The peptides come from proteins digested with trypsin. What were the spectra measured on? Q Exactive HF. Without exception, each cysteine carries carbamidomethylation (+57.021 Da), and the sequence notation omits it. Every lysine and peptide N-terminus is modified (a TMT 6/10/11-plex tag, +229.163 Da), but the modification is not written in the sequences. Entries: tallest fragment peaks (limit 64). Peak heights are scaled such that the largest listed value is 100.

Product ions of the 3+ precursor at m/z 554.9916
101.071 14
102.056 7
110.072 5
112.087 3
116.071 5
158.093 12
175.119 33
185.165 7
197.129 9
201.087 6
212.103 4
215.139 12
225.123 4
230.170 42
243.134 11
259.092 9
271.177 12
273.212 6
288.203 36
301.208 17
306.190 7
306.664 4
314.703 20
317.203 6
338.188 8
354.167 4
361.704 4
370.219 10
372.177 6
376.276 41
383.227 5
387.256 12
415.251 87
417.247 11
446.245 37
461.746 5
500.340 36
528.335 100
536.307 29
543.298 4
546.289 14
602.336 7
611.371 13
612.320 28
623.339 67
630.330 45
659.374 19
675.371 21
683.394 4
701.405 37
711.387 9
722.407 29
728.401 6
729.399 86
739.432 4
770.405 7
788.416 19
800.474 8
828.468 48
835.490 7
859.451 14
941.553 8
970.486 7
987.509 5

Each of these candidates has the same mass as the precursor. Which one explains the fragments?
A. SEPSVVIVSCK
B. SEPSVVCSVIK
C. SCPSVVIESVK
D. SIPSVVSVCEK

(A)

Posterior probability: 99%
Assigned peaks: 729.399 [b(5)], 623.339 [y(3)], 828.468 [b(6)], 630.330 [b(4)], 230.170 [cleaved tag], 376.276 [y(1)], 446.245 [b(2)], 701.405 [a(5)], 536.307 [y(2)], 722.407 [y(4)], 612.320 [b(4)-H2O], 711.387 [b(5)-H2O], 800.474 [a(6)], 941.553 [b(7)], 602.336 [a(4)], 102.056 [immonium E], 835.490 [y(5)], 317.203 [b(1)], 383.227 [internal PSVV], 543.298 [b(3)], 361.704 [y(4)^2]
Further peaks fit a co-eluting peptide: ANLM[Oxidation]QAEIEELR (3+, m/z 554.63): 175.119 [y(1)], 288.203 [y(2)], 415.251 [b(2)], 417.247 [y(3)], 528.335 [b(3)], 546.289 [y(4)], 659.374 [y(5)], 675.371 [b(4)], 788.416 [y(6)], 859.451 [y(7)], 987.509 [y(8)]